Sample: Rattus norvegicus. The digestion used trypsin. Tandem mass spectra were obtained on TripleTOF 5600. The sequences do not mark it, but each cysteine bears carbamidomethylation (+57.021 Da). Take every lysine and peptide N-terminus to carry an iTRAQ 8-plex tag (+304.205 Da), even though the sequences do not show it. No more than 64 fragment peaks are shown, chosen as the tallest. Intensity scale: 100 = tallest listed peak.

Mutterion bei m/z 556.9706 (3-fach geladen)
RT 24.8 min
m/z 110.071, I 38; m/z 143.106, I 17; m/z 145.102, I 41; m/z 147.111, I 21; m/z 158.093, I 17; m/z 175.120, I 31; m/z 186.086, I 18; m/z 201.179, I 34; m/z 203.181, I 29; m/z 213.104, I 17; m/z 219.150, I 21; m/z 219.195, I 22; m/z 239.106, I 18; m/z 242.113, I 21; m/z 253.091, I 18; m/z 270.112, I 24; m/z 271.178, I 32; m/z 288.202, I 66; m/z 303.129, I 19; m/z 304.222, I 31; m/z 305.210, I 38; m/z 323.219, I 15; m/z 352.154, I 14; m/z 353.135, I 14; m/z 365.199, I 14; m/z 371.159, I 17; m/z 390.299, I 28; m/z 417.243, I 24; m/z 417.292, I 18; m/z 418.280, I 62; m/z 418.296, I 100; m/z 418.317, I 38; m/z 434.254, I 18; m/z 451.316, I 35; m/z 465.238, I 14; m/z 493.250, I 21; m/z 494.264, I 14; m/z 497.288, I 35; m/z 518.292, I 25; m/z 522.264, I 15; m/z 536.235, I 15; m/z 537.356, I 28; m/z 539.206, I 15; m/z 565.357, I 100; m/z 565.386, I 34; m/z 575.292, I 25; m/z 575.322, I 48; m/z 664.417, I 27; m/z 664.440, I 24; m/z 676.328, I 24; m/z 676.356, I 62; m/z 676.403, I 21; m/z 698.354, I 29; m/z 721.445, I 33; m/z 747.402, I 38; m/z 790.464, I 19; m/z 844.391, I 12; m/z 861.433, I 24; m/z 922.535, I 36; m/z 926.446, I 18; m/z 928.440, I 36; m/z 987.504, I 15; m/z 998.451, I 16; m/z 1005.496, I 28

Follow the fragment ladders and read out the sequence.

In neutral form, the 3+ precursor at m/z 556.9706 has a mass of 1667.890 Da.

y ladder, read from the C-terminal end, beginning with water plus a proton (19.018):
y1 175.120: +156.102 = R
y2 288.202: +113.082 = L/I
y3 417.243: +129.041 = E
y4 518.292: +101.049 = T
y5 575.322: +57.030 = G
y6 676.356: +101.034 = T
y7 747.402: +71.046 = A
y8 861.433: +114.031 = N
y10 1005.496: +144.063 = a gap (could be G + S, in either order)
The last y ion falls 663.40 short of MH+, which corresponds to a gap (residues unknown)

b ions: N-terminus first, starting mass one proton (1.007):
b1 418.296: +417.289 = L/I with the terminal +304.21
b2 565.357: +147.061 = F
b3 664.440: +99.083 = V
b4 721.445: +57.005 = G
b6 922.535: +201.090 = a gap (could be N + S, in either order)

From b 721.445, y 861.433 and the neutral mass: 87.03 = S

The peptide that matches is IFVGSNATGTELR, with a calculated mass of 1667.915 Da. Note that the steps do not separate L from I.

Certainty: 99%
Annotated peaks: b2 at 565.357, b1 at 418.296, y2 at 288.202, y6 at 676.356, y5 at 575.322, whole tag at 305.210, y7 at 747.402, b6 at 922.535, b4 at 721.445, y2-NH3 at 271.178, y1 at 175.120, a1 at 390.299, y10 at 1005.496, y4 at 518.292, y3 at 417.243, b3 at 664.440, y8 at 861.433, b5-H2O at 790.464, NA internal at 186.086, y1-NH3 at 158.093, y10-H2O at 987.504, y7-H2O++ at 365.199